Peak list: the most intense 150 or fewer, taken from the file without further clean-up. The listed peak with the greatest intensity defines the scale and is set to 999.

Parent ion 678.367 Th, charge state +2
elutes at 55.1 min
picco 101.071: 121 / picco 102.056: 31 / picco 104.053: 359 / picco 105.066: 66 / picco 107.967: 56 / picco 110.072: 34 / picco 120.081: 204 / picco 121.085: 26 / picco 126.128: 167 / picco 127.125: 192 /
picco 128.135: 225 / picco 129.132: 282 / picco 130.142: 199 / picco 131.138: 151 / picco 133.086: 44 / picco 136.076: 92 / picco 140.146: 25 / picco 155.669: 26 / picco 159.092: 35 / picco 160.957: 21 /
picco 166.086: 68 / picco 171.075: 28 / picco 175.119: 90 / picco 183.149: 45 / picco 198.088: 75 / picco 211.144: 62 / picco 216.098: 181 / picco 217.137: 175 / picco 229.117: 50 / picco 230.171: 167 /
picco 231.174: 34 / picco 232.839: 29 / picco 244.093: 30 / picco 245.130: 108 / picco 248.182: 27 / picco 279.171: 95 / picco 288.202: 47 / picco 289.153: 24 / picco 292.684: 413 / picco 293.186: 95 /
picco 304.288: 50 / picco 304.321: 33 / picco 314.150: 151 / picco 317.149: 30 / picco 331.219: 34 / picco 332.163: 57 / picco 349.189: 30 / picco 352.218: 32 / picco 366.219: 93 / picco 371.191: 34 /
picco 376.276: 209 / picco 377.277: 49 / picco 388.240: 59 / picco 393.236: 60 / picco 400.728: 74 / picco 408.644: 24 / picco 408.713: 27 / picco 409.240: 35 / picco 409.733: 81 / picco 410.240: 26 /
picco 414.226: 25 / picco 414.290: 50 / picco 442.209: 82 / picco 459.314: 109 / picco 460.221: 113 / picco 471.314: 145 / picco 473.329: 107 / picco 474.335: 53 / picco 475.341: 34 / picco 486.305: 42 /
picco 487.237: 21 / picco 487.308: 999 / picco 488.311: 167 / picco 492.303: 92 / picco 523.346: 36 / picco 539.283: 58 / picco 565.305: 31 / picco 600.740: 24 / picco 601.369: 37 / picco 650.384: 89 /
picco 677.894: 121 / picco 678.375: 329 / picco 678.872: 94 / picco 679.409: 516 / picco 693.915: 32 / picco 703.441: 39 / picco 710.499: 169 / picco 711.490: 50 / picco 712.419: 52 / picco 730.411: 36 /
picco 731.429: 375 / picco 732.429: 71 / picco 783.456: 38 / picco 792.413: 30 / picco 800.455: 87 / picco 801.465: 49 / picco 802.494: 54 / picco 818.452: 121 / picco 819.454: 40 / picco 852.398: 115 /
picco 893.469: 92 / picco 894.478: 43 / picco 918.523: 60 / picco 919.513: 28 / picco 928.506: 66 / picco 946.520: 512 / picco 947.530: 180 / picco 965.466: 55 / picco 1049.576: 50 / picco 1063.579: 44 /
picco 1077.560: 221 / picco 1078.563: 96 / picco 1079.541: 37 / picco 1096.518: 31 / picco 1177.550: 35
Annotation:
487.308 b3
946.520 b7
731.429 b5
104.053 imm(M)
129.132 tag reporter
128.135 tag reporter
1077.560 b8
120.081 imm(F)
130.142 tag reporter
127.125 tag reporter
216.098 internal SQ
947.530 b7+i
230.171 intact tag
488.311 b3+i
126.128 tag reporter
314.150 internal PFS-H2O
131.138 tag reporter
101.071 imm(Q)
852.398 y7-NH3
460.221 internal PFSQ
459.314 a3
245.130 internal PF
1078.563 b8+i
279.171 y2
800.455 b6-H2O
198.088 internal SQ-H2O
732.429 b5+i
166.086 y1
928.506 b7-H2O
918.523 a7
388.240 b2
332.163 internal PFS
801.465 b6-H2O+i
331.219 b1
231.174 intact tag+i
121.085 imm(F)+i
Leading candidate: [TMT6plex]-TGVPFSQMIF (confidence 0.99)
Modified residues: a TMT 6/10/11-plex tag on the N-terminus | Elemental formula: C61[13C]4H99N12[15N]O16S | Theoretical neutral mass: 1354.7158 Da | Explained intensity: 53% | Neutral mass: 1354.719 Da | Order not fixed by the main ion series: P4-F5, S6-Q7

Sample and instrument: The sample was obtained from Rattus norvegicus. The sample: material: adenohypophysis; multiplexed conditions: negative control and GnRH (gonadorelin) treated. Peptides were generated by digestion with trypsin. Mass spectrometer Q Exactive HF, fragmentation HCD.